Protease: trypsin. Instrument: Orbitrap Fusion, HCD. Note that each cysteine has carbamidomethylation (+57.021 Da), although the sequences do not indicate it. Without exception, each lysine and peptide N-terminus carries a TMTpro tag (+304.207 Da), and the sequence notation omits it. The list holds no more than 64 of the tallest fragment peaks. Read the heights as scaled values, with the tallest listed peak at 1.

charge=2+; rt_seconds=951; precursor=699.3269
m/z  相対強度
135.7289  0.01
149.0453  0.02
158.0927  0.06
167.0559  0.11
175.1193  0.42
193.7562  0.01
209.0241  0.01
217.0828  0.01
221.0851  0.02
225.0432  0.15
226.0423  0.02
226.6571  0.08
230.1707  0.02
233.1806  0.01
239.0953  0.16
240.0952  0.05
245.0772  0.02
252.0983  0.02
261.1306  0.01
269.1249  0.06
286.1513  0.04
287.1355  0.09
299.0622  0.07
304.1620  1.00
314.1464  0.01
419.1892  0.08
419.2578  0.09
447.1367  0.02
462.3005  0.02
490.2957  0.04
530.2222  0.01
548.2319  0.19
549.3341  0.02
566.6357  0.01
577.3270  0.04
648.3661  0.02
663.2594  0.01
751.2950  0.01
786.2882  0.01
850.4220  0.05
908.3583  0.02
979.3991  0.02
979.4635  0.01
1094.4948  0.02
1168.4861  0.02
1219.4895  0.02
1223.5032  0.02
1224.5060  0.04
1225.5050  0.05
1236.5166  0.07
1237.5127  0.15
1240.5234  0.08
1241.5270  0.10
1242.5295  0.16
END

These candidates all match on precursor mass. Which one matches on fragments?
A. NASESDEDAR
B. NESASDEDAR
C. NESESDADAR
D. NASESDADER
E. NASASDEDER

NASASDEDER, listed as E.

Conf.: 0.99
Matched peaks:
mz,ion
304.1620,y2
175.1193,y1
548.2319,y4
419.2578,b1
287.1355,y2-NH3
419.1892,y3
158.0927,y1-NH3
850.4220,b6
577.3270,b3
286.1513,y2-H2O
490.2957,b2
979.3991,y9
1094.4948,b8
908.3583,y8
245.0772,DE internal
462.3005,a2
549.3341,a3
447.1367,SDED internal
648.3661,b4
530.2222,y4-H2O
979.4635,b7
217.0828,DE-CO internal
663.2594,y5